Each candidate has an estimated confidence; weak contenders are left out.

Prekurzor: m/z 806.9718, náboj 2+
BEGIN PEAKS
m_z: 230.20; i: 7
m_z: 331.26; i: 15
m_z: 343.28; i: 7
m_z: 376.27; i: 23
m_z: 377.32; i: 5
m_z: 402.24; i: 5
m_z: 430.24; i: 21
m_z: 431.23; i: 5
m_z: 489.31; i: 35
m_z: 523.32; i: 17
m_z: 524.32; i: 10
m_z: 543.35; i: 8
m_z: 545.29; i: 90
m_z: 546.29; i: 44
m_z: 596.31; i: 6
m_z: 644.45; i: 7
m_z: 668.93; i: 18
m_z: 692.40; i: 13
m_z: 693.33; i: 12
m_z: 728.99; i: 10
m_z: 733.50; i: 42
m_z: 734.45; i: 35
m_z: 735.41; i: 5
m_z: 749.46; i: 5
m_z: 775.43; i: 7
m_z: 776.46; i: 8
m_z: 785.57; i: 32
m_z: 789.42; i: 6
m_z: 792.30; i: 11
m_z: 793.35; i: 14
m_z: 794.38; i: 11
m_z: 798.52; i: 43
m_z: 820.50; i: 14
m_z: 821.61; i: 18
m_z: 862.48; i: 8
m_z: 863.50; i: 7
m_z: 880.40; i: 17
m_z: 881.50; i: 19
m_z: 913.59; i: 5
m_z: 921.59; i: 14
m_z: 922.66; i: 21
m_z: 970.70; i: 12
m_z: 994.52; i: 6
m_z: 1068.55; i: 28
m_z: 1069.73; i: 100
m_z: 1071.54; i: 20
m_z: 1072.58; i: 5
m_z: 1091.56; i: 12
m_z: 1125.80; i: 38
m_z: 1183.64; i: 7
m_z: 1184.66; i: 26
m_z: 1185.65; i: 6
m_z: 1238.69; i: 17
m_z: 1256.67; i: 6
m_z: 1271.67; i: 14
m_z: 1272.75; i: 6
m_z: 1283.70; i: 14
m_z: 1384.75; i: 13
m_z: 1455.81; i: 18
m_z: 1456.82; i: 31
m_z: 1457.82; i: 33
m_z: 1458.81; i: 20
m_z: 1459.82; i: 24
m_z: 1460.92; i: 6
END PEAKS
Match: [TMT6plex]-TVDFTSPLFK[TMT6plex]
Reliability: 99%
Mods: a TMT 6/10/11-plex tag on the N-terminus and a TMT 6/10/11-plex tag on K10
Formula: C71[13C]8H123N13[15N]2O20
Calculated mass: 1611.9278 Da
Mass error: +0.8 ppm
Protein: Mucin-4 (MUC4, Q99102)
Protein's organism: Homo sapiens
Fragment annotation: 376.27 y1; 523.32 y2; 733.50 y4; 820.50 y5; 921.59 y6; 1068.55 y7; 1183.64 y8; 331.26 b1; 430.24 b2; 545.29 b3; 692.40 b4; 793.35 b5; 880.40 b6; 775.43 b5-H2O; 862.48 b6-H2O; 402.24 a2; 377.32 y1 isotope; 431.23 b2 isotope

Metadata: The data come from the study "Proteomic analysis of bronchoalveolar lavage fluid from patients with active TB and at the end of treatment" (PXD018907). The origin of the sample is Homo sapiens. Experimental condition: material: bronchoalveolar lavage fluid supernatant; mixed groups: active TB pretreatment and end of treatment in one TMT set; extract: albumin and IgG depleted, C18 StageTip fractionated peptides; fraction: fraction 7. Digested with trypsin. Instrument: Orbitrap Fusion Lumos (fragmentation by CID). Low-resolution MS/MS; allow 0.5 m/z on fragment masses.